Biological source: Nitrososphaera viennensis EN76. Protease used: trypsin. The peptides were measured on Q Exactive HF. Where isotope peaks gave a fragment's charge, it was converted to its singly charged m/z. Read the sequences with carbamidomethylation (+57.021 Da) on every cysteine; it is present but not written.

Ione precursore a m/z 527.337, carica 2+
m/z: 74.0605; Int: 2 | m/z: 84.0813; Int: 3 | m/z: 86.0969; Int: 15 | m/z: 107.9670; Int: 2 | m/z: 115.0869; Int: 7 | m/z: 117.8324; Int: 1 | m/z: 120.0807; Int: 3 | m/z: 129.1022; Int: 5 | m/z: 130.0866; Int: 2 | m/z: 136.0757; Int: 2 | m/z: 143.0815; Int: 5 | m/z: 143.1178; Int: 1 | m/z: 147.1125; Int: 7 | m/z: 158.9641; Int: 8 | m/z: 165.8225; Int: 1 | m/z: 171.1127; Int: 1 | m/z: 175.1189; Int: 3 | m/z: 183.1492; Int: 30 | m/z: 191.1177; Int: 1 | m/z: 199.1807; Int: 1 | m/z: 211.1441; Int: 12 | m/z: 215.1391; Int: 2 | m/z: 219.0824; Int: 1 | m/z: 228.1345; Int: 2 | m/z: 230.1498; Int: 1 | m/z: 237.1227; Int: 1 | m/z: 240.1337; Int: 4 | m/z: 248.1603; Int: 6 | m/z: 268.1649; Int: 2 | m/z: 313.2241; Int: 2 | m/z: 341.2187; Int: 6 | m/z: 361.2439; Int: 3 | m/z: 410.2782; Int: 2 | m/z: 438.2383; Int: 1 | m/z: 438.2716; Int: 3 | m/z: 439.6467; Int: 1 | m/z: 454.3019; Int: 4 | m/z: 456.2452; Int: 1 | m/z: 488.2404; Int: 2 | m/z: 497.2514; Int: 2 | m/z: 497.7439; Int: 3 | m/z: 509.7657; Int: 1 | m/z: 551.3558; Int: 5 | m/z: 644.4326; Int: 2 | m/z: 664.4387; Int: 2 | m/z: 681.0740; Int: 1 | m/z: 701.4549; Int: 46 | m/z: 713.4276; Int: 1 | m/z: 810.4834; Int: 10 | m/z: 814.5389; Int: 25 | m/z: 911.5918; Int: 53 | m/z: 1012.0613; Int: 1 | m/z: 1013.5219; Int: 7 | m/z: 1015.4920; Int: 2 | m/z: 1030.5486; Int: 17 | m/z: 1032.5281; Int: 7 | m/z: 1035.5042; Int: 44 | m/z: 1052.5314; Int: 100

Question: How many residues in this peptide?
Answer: It has 11 residues.

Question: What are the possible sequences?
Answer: AAPLGGIIITK
Conf.: high, 99%
Alternative assignments: none

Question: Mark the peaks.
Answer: {"y9": 911.5918, "y7": 701.4549, "y8": 814.5389, "imm(L/I)": 86.0969, "a2": 115.0869, "y1": 147.1125, "y2": 248.1603, "int. LGGI": 341.2187, "b2": 143.0815, "y1-H2O": 129.1022, "int. PLGGII": 551.3558, "b3": 240.1337, "int. PLGGI": 438.2716, "imm(K-NH3)": 84.0813, "y3": 361.2439, "y6": 644.4326, "int. PLG": 268.1649, "imm(T)": 74.0605, "y1-NH3": 130.0866, "int. LGG": 228.1345, "y2-H2O": 230.1498}

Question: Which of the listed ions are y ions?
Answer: y1, y2, y3, y6, y7, y8 and y9.

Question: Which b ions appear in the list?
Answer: b2 and b3.

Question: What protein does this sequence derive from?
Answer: Signal recognition particle 54 kDa protein (srp54, A0A060HKW9), residues 254 to 264.

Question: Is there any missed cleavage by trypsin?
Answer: It has none.